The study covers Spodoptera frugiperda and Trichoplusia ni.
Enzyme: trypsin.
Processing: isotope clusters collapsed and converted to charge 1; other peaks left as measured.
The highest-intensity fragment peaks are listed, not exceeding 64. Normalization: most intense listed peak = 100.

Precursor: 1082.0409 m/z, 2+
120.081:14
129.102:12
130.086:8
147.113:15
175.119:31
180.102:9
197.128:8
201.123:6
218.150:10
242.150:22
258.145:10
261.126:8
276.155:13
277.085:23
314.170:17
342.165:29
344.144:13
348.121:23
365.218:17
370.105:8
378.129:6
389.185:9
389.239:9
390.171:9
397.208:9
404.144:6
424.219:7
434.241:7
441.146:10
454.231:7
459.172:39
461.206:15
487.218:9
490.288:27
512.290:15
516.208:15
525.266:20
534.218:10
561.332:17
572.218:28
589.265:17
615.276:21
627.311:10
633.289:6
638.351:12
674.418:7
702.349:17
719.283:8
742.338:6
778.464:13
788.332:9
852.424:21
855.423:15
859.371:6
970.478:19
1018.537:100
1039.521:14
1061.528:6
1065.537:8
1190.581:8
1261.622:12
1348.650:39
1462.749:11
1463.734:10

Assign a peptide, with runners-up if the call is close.
GALM[Oxidation]EALLSAEEEELATLEK
Match confidence: 0.99
Not ruled out: none in contention

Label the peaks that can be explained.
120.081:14 unassigned
129.102:12 y1-H2O
130.086:8 y1-NH3
147.113:15 y1
175.119:31 unassigned
180.102:9 unassigned
197.128:8 unassigned
201.123:6 unassigned
218.150:10 unassigned
242.150:22 b3
258.145:10 y2-H2O
261.126:8 unassigned
276.155:13 y2
277.085:23 unassigned
314.170:17 EAL internal
342.165:29 unassigned
344.144:13 unassigned
348.121:23 M[Oxidation]EA internal
365.218:17 unassigned
370.105:8 unassigned
378.129:6 unassigned
389.185:9 b4
389.239:9 y3
390.171:9 LM[Oxidation]E internal
397.208:9 unassigned
404.144:6 unassigned
424.219:7 unassigned
434.241:7 unassigned
441.146:10 unassigned
454.231:7 b5-CH4SO
459.172:39 AEEE internal
461.206:15 ALM[Oxidation]E internal
487.218:9 unassigned
490.288:27 y4
512.290:15 unassigned
516.208:15 unassigned
525.266:20 b6-CH4SO
534.218:10 unassigned
561.332:17 unassigned
572.218:28 unassigned
589.265:17 b6
615.276:21 unassigned
627.311:10 unassigned
633.289:6 unassigned
638.351:12 b7-CH4SO
674.418:7 unassigned
702.349:17 b7
719.283:8 unassigned
742.338:6 unassigned
778.464:13 unassigned
788.332:9 unassigned
852.424:21 unassigned
855.423:15 unassigned
859.371:6 unassigned
970.478:19 unassigned
1018.537:100 unassigned
1039.521:14 unassigned
1061.528:6 y9
1065.537:8 unassigned
1190.581:8 y10
1261.622:12 y11
1348.650:39 y12
1462.749:11 unassigned
1463.734:10 unassigned

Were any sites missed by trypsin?
No missed sites.

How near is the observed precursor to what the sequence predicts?
The deviation from the calculated m/z of 1082.0405 is +0.4 ppm.

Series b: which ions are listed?
b3, b4, b6 and b7.

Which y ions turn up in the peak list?
y1, y2, y3, y4, y9, y10, y11 and y12.